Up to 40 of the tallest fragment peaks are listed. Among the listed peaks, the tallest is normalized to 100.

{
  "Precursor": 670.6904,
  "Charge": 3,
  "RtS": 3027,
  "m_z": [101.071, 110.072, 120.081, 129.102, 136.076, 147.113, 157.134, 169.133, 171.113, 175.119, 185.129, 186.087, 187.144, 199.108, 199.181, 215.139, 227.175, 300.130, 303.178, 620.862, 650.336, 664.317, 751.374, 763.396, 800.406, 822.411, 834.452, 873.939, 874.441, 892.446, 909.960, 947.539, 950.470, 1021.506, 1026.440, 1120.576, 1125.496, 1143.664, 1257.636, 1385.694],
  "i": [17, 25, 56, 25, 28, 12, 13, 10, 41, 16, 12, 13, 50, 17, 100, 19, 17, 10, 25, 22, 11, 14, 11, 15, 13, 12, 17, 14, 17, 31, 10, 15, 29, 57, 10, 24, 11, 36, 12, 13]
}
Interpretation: LIGQNVGAHVAGAAAQEFTR (confidence 0.90)
Monoisotopic mass: 2009.0443 Da; Matched intensity: 55%; Cleavages seen: 9 of 19; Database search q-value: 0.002; Species: Drosophila melanogaster; Neutral mass: 2009.049 Da; Peptide ends: one end was not made by the enzyme
Labelled peaks: 101.071 is Q immonium, 110.072 is H immonium, 120.081 is F immonium, 171.113 is internal IG, 175.119 is y1, 186.087 is internal GQ, 199.181 is a2, 227.175 is b2, 300.130 is internal GQN, 751.374 is y6, 822.411 is y7, 892.446 is y18^2, 909.960 is b19-NH3^2, 950.470 is y9, 1021.506 is y10, 1120.576 is y11, 1257.636 is y12, 1385.694 is y14

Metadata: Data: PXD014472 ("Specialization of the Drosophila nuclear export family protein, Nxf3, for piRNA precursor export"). Sample organism: Drosophila melanogaster. Conditions of this sample: strain: w1118; material: ovary; genotype: wild type (control); time: 3-5 days old; treatment: Nxf3 immunoprecipitation; extract: anti-Nxf3 immunoprecipitate, on-bead trypsin digest. The digest was prepared with trypsin. Measured on Q Exactive HF (HCD).